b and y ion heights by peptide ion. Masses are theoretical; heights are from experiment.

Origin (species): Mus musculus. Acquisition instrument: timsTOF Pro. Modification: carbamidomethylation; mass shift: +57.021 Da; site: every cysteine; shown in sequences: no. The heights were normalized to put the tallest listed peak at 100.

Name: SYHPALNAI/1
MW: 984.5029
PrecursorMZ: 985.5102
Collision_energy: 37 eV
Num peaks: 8
388.162 47 b3
485.214 42 b4
556.251 63 b5
598.356 98 y6
669.336 73 b6
735.415 44 y7
783.378 100 b7
854.416 21 b8

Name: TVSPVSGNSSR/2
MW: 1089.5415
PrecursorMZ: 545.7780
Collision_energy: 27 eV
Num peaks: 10
349.183 21 y3
463.226 22 y4
484.277 41 b5
520.247 21 y5
571.309 21 b6
607.279 75 y6
706.348 56 y7
742.373 4 b8
803.401 56 y8
890.433 100 y9

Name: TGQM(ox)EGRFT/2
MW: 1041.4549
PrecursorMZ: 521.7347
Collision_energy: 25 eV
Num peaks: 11
423.235 72 y3
434.170 92 b4
480.257 89 y4
563.213 52 b5
609.299 56 y5
620.234 21 b6
756.334 100 y6
776.336 54 b7
884.393 25 y7
923.404 44 b8
941.415 60 y8

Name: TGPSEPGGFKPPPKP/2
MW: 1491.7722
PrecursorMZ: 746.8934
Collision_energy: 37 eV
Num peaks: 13
341.218 40 y3
343.161 34 b4
438.271 57 y4
472.204 100 b5
535.324 32 y5
626.278 57 b7
683.299 13 b8
810.487 23 y7
830.368 39 b9
867.509 52 y8
924.530 46 y9
958.463 50 b10
1021.583 58 y10

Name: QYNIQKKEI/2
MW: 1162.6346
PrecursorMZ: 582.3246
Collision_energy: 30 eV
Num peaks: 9
517.334 68 y4
519.256 51 b4
645.393 58 y5
647.315 93 b5
758.477 42 y6
872.520 88 y7
903.505 100 b7
1032.547 63 b8
1035.583 80 y8

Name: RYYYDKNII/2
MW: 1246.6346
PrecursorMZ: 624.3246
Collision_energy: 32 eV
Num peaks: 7
483.235 85 b3
487.324 69 y4
602.351 54 y5
646.298 62 b4
761.325 64 b5
889.420 100 b6
1003.463 74 b7